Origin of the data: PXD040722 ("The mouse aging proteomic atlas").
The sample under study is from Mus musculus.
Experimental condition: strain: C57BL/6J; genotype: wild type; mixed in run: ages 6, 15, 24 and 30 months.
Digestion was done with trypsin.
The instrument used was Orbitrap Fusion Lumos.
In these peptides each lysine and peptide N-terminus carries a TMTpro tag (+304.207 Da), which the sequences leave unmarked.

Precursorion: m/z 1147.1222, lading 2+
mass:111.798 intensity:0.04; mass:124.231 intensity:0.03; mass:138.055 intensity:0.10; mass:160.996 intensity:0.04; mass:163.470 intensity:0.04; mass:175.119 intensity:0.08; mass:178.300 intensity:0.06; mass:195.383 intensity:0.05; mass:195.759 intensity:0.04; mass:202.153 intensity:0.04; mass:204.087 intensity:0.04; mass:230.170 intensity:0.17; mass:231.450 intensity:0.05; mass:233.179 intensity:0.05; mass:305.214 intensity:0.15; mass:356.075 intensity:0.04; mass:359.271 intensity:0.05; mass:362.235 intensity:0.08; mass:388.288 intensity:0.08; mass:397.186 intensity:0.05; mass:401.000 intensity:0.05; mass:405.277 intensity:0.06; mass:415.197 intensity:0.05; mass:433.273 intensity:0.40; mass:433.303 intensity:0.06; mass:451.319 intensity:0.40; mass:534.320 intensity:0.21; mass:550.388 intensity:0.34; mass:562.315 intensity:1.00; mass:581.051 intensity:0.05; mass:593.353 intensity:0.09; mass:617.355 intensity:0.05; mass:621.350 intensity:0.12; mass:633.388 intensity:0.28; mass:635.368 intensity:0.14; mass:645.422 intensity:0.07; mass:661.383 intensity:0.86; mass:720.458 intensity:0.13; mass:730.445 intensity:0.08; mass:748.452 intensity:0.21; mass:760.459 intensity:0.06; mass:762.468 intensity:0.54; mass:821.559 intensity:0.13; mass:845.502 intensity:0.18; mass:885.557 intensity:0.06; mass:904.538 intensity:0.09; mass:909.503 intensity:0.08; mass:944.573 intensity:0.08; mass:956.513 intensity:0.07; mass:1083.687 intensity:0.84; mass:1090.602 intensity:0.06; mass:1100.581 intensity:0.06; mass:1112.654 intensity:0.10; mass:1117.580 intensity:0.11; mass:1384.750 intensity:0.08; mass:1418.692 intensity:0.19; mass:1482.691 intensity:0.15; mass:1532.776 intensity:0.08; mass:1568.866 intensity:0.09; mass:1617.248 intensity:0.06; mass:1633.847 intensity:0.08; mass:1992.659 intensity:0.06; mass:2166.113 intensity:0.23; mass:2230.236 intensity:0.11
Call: QEVPSQGSPAVM[+15.9949]PDVK 0.99
PTMs: oxidation on M12; Formula: C87[13C]14H167N21[15N]4O32S; Precursor mass error: +0.8 ppm; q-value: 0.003; Precursor neutral mass: 2292.230 Da; Order not shown by the fragments: P4-S8, P9-V11, P13-D14
Matched peaks: 305.214: tag ion, 405.277: a1, 415.197: int PAVM[+15.9949], 433.273: b1, 451.319: y1, 534.320: a2, 550.388: y2, 562.315: b2, 633.388: a3, 661.383: b3, 762.468: y4, 845.502: y5-CH4SO, 909.503: y5, 944.573: y6-CH4SO, 1117.580: b8, 1384.750: b11, 1568.866: y13-CH4SO